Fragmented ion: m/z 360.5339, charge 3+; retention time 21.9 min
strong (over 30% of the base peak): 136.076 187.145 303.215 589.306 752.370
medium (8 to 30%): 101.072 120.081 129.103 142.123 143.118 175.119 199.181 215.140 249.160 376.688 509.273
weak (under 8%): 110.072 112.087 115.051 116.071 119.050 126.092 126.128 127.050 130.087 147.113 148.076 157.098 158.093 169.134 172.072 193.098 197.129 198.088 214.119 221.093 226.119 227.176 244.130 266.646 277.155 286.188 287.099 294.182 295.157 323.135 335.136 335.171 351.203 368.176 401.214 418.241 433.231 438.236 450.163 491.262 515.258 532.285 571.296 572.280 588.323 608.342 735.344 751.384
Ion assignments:
175.119 → y1
303.215 → y2
418.241 → y3
532.285 → y4
266.646 → y4^2+
589.306 → y5
295.157 → y5^2+
752.370 → y6
376.688 → y6^2+
433.231 → y7^2+
215.140 → b2
158.093 → y1-NH3
286.188 → y2-NH3
401.214 → y3-NH3
515.258 → y4-NH3
571.296 → y5-H2O
572.280 → y5-NH3
735.344 → y6-NH3
368.176 → y6-NH3^2+
197.129 → b2-H2O
187.145 → a2
172.072 → internal-GN
193.098 → internal-YG-CO
199.181 → internal-LI-CO
221.093 → internal-YG
227.176 → internal-LI
244.130 → internal-DK
249.160 → internal-IY-CO
277.155 → internal-IY
287.099 → internal-GND
335.136 → internal-YGN
450.163 → internal-YGND
112.087 → immonium R-NH3
136.076 → immonium Y
Peptide: TLIYGNDKR, 40%; alternatively TLIYGDNKR, 35%
Measured neutral mass: 1078.580 Da

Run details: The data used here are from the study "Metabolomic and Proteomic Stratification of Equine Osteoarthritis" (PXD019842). Sample organism: Equus caballus. Conditions of this sample: material: synovial fluid; extract: native (no depletion). Digestion enzyme: trypsin. MS used: Q Exactive.